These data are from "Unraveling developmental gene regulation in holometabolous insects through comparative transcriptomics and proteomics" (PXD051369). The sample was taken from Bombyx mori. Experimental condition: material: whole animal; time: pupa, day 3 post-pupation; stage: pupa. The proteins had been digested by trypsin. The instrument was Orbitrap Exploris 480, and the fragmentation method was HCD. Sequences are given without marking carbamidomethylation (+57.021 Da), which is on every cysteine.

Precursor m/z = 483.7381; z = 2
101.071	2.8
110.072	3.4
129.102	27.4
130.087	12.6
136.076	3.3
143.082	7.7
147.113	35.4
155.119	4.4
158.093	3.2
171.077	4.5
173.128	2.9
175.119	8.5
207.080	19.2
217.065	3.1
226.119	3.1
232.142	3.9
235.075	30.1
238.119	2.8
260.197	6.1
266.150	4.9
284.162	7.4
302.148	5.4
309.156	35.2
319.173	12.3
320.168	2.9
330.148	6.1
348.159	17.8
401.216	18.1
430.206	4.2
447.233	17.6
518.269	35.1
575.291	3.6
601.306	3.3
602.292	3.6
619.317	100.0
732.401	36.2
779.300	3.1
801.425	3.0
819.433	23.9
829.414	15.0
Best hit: M(ox)SITAQSGR
Estimated confidence: high, 99%
Alternatives: none in contention
Elemental formula: C37H67N13O15S
Calculated mass: 965.4600 Da
Matched intensity: 69%
Bond coverage: 8 of 8
Organism: Bombyx mori
Fragment assignments: 101.071: imm(Q) | 158.093: y1-NH3 | 171.077: b2-CH4SO | 175.119: y1 | 207.080: a2 | 217.065: b2-H2O | 232.142: y2 | 235.075: b2 | 284.162: b3-CH4SO | 302.148: y3-NH3 | 319.173: y3 | 320.168: a3 | 330.148: b3-H2O | 348.159: b3 | 401.216: y8-H2O^2+ | 430.206: y4-NH3 | 447.233: y4 | 518.269: y5 | 601.306: y6-H2O | 602.292: y6-NH3 | 619.317: y6 | 732.401: y7 | 801.425: y8-H2O | 819.433: y8